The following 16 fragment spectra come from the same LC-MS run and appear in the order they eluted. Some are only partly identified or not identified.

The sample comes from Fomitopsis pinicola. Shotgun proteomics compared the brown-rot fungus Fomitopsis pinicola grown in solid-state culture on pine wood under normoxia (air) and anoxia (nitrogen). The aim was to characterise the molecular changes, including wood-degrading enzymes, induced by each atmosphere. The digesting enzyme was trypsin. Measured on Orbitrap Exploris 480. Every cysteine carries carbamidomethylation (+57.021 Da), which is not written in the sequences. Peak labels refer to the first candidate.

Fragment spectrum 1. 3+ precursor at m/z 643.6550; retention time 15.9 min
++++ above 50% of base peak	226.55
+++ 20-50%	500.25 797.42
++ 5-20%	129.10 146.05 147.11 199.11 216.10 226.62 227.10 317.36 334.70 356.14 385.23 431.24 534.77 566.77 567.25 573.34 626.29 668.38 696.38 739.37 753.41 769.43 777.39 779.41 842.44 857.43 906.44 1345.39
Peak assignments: y1 +K 147.11 | y5 573.34 | y7 +GM[Oxidation] 777.39 | y8 +E 906.44 | y10^2 +PE 566.77 | y15^2 857.43 | b2 +TN 216.10 | b4 +QR 500.25 | b6 +PV 696.38 | b7 +T 797.42 | y1-H2O 129.10 | y10-CH4SO^2 534.77 | b7-H2O 779.41 | a6 668.38 | a7 769.43 | PEE internal 356.14
Possible peptides:
1. TNQRPVTPEEGM[Oxidation]AVQQK | 99%
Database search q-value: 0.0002; Neutral mass: 1927.943 Da

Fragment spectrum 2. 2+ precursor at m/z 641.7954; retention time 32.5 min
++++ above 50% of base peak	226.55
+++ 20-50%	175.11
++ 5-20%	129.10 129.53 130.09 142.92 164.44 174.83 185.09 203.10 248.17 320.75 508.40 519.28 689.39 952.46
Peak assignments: y5 519.28 | y7 +GL 689.39 | b2 +TT 203.10 | y1-H2O 129.10 | y1-NH3 130.09 | b2-H2O 185.09 | a2 175.11
Possible peptides:
1. TTEDM[Oxidation]GLEAATK | 90%
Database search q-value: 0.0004; Neutral mass: 1281.576 Da

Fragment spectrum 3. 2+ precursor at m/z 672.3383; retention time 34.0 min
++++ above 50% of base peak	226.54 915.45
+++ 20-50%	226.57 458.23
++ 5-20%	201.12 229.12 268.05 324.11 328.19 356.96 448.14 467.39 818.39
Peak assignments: y8 818.39 | y9 +P 915.45 | y9^2 458.23 | b2 +LD 229.12 | b3 +V 328.19 | a2 201.12
Possible peptides:
1. LDVTPPTDSAEAK | 90%
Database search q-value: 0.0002; Neutral mass: 1342.662 Da

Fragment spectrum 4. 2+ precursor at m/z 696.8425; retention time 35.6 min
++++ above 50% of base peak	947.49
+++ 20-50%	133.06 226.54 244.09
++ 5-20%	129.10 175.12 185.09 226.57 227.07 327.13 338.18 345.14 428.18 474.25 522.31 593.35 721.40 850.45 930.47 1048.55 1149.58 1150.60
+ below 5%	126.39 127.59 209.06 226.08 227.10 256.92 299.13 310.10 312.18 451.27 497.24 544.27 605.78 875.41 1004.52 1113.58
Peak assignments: y1 +R 175.12 | y2 +Y 338.18 | y3 +I 451.27 | y4 +A 522.31 | y5 +A 593.35 | y6 +Q 721.40 | y7 +E 850.45 | y8 +P 947.49 | y8^2 474.25 | y9 +T 1048.55 | y10 +T 1149.58 | b2 +DQ 244.09 | b3 +T 345.14 | y8-NH3 930.47 | b2-H2O 226.08 | b2-NH3 227.07 | b3-H2O 327.13 | b4-H2O 428.18 | PE internal 227.10
Possible peptides:
1. DQTTPEQAAIYR | 99%
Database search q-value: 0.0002; Neutral mass: 1391.670 Da

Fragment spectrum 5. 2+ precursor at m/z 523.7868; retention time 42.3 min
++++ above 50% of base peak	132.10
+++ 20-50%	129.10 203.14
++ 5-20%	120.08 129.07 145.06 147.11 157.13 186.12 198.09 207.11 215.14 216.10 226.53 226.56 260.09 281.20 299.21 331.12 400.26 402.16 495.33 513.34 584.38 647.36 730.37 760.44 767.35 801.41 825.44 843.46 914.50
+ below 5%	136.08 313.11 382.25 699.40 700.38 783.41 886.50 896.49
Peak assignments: y1 +K 147.11 | y6 647.36 | y7 +L 760.44 | b2 +AG 129.07 | b3 +S 216.10 | y1-H2O 129.10 | b3-H2O 198.09
Possible peptides:
1. AGSALNLMAAK | 90%
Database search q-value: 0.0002; Neutral mass: 1045.559 Da
Likely interfering peptide: GKITIADSGAI [z=2] - y1 132.10 | b2 186.12 | y2 203.14 | b3 299.21 | b4 400.26 | b5 513.34 | b6 584.38 | b7 699.40 | b9 843.46 | b10 914.50

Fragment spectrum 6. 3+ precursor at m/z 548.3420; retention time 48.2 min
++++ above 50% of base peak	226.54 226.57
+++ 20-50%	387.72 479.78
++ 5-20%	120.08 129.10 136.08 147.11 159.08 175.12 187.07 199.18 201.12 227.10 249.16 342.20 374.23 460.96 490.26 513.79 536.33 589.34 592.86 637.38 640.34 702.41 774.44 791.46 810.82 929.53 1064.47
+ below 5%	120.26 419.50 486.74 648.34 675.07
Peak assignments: y1 +K 147.11 | b7 637.38 | b8 +H 774.44 | b8^2 387.72 | b10^2 +LA 479.78 | b11^2 +L 536.33 | b12^2 +L 592.86 | y1-H2O 129.10
Possible peptides:
1. ARPVVGGHLALLALQK | 90%
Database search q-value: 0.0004; Neutral mass: 1642.004 Da

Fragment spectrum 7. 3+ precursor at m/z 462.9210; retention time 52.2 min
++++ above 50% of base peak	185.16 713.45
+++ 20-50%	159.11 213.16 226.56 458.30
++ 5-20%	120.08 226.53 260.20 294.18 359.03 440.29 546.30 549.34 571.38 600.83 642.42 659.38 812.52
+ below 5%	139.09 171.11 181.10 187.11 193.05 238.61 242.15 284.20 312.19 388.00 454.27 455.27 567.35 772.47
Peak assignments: y6 546.30 | y7 +L 659.38 | y8 +L 772.47 | y9^2 +H 455.27 | y12^2 +GFS 600.83 | b2 +SV 187.11 | a2 159.11 | imm F 120.08
Possible peptides:
1. SVGFSHLLGGTVGR | 90%
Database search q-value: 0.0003; Neutral mass: 1385.741 Da

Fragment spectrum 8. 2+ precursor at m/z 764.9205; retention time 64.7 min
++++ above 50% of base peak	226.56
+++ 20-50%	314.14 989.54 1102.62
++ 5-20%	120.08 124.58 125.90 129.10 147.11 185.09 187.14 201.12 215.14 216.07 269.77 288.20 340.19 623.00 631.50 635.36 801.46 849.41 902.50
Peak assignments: y8 801.46 | y9 +T 902.50 | y10 +S 989.54 | y11 +L 1102.62 | b2 +SP 185.09 | b3 +E 314.14
Possible peptides:
1. SPELLSTGNLGTIAR | 90%
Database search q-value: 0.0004; Neutral mass: 1527.826 Da

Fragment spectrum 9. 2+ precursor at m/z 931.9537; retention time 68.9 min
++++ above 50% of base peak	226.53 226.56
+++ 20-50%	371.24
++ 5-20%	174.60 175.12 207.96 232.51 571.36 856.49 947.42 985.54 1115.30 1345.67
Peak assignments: y1 +R 175.12 | y3 +PV 371.24 | y5 +SI 571.36 | y8 +GID 856.49 | y9 +E 985.54 | y12 +SCL 1345.67
Possible peptides:
1. ALGM[Oxidation]ESCLEGIDSIPVR | 90%
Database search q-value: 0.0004; Neutral mass: 1861.893 Da

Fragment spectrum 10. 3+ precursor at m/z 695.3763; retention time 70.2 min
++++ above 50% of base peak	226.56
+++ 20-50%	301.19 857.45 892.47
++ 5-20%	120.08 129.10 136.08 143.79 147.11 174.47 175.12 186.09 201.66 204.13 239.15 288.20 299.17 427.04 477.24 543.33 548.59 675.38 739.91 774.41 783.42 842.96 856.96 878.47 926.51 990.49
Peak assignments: y1 +K 147.11 | y2 +G 204.13 | y3 +P 301.19 | b8^2 477.24 | b12^2 675.38 | b13^2 +E 739.91 | b14^2 +S 783.42 | b15^2 +F 856.96 | b16^2 +A 892.47 | y1-H2O 129.10 | y16-H2O^2 857.45 | b2-NH3 239.15 | b2-NH3^2 120.08 | b14-H2O^2 774.41
Possible peptides:
1. VRPDDRVDILGLESFAPGK | 90%
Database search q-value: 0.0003; Neutral mass: 2083.107 Da

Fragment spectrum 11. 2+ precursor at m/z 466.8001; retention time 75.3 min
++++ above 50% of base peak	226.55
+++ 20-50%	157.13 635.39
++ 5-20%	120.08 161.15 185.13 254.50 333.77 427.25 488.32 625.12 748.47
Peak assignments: y4 488.32 | y5 +F 635.39 | y6 +I 748.47 | b2 +AL 185.13 | a2 157.13 | imm F 120.08
Possible peptides:
1. ALIFTLVR | 75%
2. ALLFTLVR | 15%
Neutral mass: 931.586 Da

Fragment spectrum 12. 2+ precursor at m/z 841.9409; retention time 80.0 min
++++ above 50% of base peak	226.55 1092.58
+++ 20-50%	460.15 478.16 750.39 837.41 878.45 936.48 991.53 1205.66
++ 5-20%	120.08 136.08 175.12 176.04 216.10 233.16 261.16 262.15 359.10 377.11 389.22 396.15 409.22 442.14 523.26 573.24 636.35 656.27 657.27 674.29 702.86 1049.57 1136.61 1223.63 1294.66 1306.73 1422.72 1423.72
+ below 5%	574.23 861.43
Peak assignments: y1 +R 175.12 | y2 +S 262.15 | y7 837.41 | y8 +V 936.48 | y9 +L 1049.57 | y11 +SS 1223.63 | y12 +A 1294.66 | y13 +Q 1422.72 | b2 +FL 261.16 | b3 +Q 389.22 | y13-H2O^2 702.86 | a2 233.16 | imm F 120.08 | y13 M+1 1423.72
Possible peptides:
1. FLQASSLVGEEFISR | 99%
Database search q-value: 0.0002; Neutral mass: 1681.867 Da

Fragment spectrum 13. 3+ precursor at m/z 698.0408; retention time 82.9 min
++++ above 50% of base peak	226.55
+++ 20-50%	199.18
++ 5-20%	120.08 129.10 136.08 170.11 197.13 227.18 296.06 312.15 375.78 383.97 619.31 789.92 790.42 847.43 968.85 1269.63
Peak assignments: y5 619.31 | y7 +DL 847.43 | y11 1269.63 | y14^2 +PVI 789.92 | b2 +LL 227.18 | a2 199.18 | imm F 120.08 | y14^2 M+1 790.42
Possible peptides:
1. LLESAPVIDGHIDLPEFAR | 90%
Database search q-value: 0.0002; Neutral mass: 2091.101 Da

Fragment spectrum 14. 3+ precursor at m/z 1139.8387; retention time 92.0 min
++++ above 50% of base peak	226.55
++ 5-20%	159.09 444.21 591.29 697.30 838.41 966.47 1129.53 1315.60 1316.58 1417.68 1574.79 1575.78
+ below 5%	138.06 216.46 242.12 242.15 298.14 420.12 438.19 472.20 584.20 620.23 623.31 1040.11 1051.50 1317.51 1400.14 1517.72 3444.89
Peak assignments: y5 623.31 | y7 +SQ 838.41 | y8 +Q 966.47 | y9 +Y 1129.53 | y10 +W 1315.60 | y12 +TT 1517.72 | y18^2 1051.50 | b4 420.12 | PGS internal 242.12 | imm W 159.09
Possible peptides:
1. CSGDSLPAGPDCVPGSETLTTWYQSQSDFVR | 90%
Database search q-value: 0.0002; Neutral mass: 3416.494 Da

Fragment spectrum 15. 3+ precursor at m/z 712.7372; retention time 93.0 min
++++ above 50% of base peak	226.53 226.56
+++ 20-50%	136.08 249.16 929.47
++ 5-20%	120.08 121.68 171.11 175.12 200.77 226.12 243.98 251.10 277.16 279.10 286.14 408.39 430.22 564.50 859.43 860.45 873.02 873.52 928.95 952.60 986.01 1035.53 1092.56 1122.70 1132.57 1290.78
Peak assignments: y1 +R 175.12 | y9 952.60 | y11 +GL 1122.70 | y16^2 873.02 | b2 +LY 277.16 | b7-H2O 859.43 | a2 249.16 | imm F 120.08 | imm Y 136.08 | y16^2 M+1 873.52
Possible peptides:
1. LYDPQLFHGLPVGLQLIGR | 90%
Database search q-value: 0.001; Neutral mass: 2135.190 Da

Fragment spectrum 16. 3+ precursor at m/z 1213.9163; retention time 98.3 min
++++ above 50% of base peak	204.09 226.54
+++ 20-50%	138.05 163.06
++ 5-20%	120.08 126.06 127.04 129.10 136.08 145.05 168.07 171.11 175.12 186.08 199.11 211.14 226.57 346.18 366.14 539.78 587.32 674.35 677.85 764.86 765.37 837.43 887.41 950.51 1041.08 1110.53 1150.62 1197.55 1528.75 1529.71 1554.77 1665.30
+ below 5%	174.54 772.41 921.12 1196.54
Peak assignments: y1 +R 175.12 | y6 772.41 | y7 +D 887.41 | y13 1528.75 | y13^2 764.86 | b2 +TP 199.11 | a2 171.11 | imm F 120.08 | imm Y 136.08
Possible peptides:
1. TPLPLGNAANDIYAEVIEDDPDTAEKDFSTVYR | 60%
Neutral mass: 3638.727 Da